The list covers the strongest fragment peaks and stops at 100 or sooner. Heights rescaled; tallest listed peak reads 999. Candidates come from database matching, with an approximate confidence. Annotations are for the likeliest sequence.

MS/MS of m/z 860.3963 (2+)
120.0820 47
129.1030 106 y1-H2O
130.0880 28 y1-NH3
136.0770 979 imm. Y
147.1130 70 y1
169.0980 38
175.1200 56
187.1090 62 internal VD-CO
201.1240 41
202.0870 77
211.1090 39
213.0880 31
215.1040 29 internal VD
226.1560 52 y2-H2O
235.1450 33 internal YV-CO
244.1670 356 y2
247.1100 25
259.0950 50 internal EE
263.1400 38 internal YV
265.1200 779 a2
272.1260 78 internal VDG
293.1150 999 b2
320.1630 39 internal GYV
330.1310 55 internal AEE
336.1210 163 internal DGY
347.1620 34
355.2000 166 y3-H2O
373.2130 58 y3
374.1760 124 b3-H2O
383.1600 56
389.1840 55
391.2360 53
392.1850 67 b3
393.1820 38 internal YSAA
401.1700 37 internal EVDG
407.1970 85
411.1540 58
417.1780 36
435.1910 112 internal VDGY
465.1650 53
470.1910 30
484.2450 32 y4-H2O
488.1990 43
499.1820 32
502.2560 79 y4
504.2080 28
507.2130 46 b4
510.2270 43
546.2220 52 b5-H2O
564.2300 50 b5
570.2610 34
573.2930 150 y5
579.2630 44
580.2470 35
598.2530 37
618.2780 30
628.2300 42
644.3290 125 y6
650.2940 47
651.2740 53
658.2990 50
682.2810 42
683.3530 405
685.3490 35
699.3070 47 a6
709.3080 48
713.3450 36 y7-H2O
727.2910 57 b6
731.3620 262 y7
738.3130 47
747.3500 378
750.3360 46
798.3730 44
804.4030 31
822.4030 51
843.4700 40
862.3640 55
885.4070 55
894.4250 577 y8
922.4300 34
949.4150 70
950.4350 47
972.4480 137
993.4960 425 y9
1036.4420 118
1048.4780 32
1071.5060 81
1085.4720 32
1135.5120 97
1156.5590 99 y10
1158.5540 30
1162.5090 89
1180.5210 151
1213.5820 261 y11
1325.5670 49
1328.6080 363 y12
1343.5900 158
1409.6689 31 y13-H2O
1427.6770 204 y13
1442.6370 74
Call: YEVDGYVYSAAEEPK
Reliability: confident, 99%
Mods: none; Formula: C78H110N16O28; Precursor mass error: +6.1 ppm; Intensity explained: 66%; Bonds covered: 13 of 14; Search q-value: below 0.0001; Residues the ladder does not order: Y1-E2

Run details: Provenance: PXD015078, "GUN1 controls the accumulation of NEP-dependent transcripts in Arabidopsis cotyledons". This one is from Arabidopsis thaliana. Experimental condition: strain: Col-0; genotype: wild type; material: seedlings (cotyledons); treatment: lincomycin; time: 6 days after sowing; extract: soluble protein fraction. The protein sample was treated with trypsin for digestion. The instrument in this experiment was Q Exactive.